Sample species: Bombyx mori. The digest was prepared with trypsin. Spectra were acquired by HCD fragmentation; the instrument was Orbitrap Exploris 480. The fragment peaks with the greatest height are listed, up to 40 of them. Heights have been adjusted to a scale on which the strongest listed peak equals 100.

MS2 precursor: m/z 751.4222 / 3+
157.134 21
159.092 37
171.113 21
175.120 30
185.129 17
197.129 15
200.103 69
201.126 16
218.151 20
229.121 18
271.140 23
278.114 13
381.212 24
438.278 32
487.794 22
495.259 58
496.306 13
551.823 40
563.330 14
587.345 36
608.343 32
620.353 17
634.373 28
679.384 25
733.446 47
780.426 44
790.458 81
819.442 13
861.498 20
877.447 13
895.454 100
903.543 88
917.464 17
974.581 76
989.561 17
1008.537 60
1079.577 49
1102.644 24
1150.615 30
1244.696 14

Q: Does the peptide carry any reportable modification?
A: Modifications to report: none.

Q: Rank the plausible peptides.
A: IGIAAHAVGIAQAALDTAINYAK
Conf.: 99%
Other possibilities: none

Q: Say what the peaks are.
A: 157.134 [internal IA-CO], 171.113 [b2], 185.129 [internal IA], 200.103 [internal AQ], 201.126 [y2-NH3], 218.151 [y2], 229.121 [internal LD], 271.140 [internal AQA], 278.114 [internal NY], 381.212 [y3], 487.794 [b11++], 495.259 [y4], 551.823 [b12++], 563.330 [b6], 587.345 [b13++], 608.343 [y5], 634.373 [b7], 679.384 [y6], 733.446 [b8], 780.426 [y7], 790.458 [b9], 877.447 [y8-H2O], 895.454 [y8], 903.543 [b10], 974.581 [b11], 1008.537 [y9], 1079.577 [y10], 1102.644 [b12], 1150.615 [y11]

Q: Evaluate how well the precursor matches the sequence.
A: Computed m/z 751.4181, giving +5.5 ppm error.

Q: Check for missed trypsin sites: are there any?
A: None present.

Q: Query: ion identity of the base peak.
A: Peak m/z 895.454 -> y8: the last 8 residues (DTAINYAK), charge 1+.

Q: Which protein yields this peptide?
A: Short-chain specific acyl-CoA dehydrogenase, mitochondrial (A0A8R1WP78), residues 277 to 299 (other genes whose proteins hold it: 2).